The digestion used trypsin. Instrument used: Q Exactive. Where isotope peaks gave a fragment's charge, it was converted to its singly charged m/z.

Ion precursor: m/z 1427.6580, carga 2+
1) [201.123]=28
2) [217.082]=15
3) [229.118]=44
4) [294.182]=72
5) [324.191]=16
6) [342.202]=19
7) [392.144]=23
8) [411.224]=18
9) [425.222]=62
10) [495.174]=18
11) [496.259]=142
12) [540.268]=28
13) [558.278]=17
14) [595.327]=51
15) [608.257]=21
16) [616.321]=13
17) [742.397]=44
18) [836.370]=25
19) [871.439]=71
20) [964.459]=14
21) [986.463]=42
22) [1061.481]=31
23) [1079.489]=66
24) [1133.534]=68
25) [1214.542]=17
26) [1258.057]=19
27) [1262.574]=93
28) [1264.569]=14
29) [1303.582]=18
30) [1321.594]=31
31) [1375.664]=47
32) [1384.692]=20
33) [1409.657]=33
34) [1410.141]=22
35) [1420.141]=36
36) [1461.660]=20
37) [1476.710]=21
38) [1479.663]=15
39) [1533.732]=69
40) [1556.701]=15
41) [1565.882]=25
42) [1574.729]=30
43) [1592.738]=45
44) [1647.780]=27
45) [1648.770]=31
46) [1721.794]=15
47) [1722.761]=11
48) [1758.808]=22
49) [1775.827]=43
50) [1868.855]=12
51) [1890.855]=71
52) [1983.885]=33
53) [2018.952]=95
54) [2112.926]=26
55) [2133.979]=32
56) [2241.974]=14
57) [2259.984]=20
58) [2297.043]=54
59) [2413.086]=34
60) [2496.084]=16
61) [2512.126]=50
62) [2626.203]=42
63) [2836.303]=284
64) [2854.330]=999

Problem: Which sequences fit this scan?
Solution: EVISEYDKDQNGTIEFDEFVAMFK
Match confidence: 99%

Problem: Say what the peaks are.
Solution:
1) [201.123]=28 a2
2) [217.082]=15 SE internal
3) [229.118]=44 b2
4) [294.182]=72 y2
5) [324.191]=16 b3-H2O
6) [342.202]=19 b3
7) [392.144]=23 EFD internal
8) [411.224]=18 b4-H2O
9) [425.222]=62 y3
10) [495.174]=18 SEYD internal
11) [496.259]=142 y4
12) [540.268]=28 b5-H2O
13) [558.278]=17 b5
14) [595.327]=51 y5
15) [608.257]=21 ?
16) [616.321]=13 ?
17) [742.397]=44 y6
18) [836.370]=25 b7
19) [871.439]=71 y7
20) [964.459]=14 b8
21) [986.463]=42 y8
22) [1061.481]=31 b9-H2O
23) [1079.489]=66 b9
24) [1133.534]=68 y9
25) [1214.542]=17 ?
26) [1258.057]=19 ?
27) [1262.574]=93 y10
28) [1264.569]=14 ?
29) [1303.582]=18 b11-H2O
30) [1321.594]=31 b11
31) [1375.664]=47 y11
32) [1384.692]=20 ?
33) [1409.657]=33 ?
34) [1410.141]=22 ?
35) [1420.141]=36 ?
36) [1461.660]=20 b13-H2O
37) [1476.710]=21 y12
38) [1479.663]=15 b13
39) [1533.732]=69 y13
40) [1556.701]=15 ?
41) [1565.882]=25 ?
42) [1574.729]=30 b14-H2O
43) [1592.738]=45 b14
44) [1647.780]=27 y14
45) [1648.770]=31 y14 13C
46) [1721.794]=15 b15
47) [1722.761]=11 ?
48) [1758.808]=22 y15-NH3
49) [1775.827]=43 y15
50) [1868.855]=12 b16
51) [1890.855]=71 y16
52) [1983.885]=33 b17
53) [2018.952]=95 y17
54) [2112.926]=26 b18
55) [2133.979]=32 y18
56) [2241.974]=14 b19-H2O
57) [2259.984]=20 b19
58) [2297.043]=54 y19
59) [2413.086]=34 b21-NH3
60) [2496.084]=16 y21-NH3
61) [2512.126]=50 ?
62) [2626.203]=42 y22
63) [2836.303]=284 ?
64) [2854.330]=999 precursor

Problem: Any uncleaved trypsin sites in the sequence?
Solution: Yes, 1; the enzyme did not cut after K8.

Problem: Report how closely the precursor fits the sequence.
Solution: The expected m/z is 1427.6600, making the error -1.4 ppm.

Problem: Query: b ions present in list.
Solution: b2, b3, b5, b7, b8, b9, b11, b13, b14, b15, b16, b17, b18 and b19.